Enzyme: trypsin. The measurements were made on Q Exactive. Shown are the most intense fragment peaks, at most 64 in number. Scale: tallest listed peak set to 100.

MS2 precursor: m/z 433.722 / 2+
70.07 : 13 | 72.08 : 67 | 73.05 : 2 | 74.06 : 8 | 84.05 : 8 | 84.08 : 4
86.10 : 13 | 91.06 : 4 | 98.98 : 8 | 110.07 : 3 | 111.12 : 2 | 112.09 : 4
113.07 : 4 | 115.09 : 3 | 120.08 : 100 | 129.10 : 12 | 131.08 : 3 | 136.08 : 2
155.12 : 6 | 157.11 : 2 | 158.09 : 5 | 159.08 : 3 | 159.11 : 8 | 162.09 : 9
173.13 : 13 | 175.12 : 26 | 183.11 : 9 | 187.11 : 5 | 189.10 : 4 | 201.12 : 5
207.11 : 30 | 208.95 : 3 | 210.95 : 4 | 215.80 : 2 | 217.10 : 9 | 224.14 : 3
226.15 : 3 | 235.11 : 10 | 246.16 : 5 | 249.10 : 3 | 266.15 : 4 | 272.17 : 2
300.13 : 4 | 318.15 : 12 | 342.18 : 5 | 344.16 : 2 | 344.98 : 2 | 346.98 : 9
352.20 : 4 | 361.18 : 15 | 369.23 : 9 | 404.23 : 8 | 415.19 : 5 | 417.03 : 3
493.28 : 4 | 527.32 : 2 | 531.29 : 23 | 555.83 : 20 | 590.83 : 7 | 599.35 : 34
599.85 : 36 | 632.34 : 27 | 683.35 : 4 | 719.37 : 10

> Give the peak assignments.
72.08 is Imm-V, 74.06 is Imm-T, 84.05 is Imm-E-18, 112.09 is Imm-R-17, 120.08 is Imm-F, 157.11 is y1-18, 158.09 is y1-17, 173.13 is int(TV-28), 175.12 is y1, 183.11 is int(TV-18), 201.12 is int(TV), 207.11 is a2, 217.10 is b2-18, 235.11 is b2, 266.15 is y5^2+, 318.15 is b3-18, 344.16 is y3-17, 361.18 is y3, 415.19 is y4-17, 531.29 is y5, 632.34 is y6, 719.37 is y7

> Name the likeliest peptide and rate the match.
- FSTVAGER (firm)